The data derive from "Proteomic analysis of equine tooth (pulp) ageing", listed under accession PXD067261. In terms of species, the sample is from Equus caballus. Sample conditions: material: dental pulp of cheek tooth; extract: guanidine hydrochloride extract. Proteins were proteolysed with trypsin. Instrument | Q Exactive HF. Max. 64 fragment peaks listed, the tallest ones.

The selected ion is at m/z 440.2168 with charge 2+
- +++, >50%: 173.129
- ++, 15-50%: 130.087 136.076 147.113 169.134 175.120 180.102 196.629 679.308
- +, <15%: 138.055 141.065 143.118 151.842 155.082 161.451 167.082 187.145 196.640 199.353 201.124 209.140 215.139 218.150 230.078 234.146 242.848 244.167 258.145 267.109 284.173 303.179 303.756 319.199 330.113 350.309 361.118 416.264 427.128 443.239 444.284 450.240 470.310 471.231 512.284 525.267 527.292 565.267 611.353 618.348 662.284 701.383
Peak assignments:
* 147.113 = y1
* 218.150 = y2
* 319.199 = y3
* 450.240 = y4
* 565.267 = y5
* 679.308 = y6
* 201.124 = b2
* 662.284 = b6
* 130.087 = y1-NH3
* 173.129 = a2
* 230.078 = internal ND
* 361.118 = internal NDM
Possible identities:
1) SLNDMTAK - very strong
Chemical formula: C35H62N10O14S
Theoretical neutral mass: 878.4168 Da
Share of listed intensity explained: 42%
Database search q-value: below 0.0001
Taxon: Equus caballus
Precursor neutral mass: 878.419 Da
Residues whose order the peaks leave open: S1-L2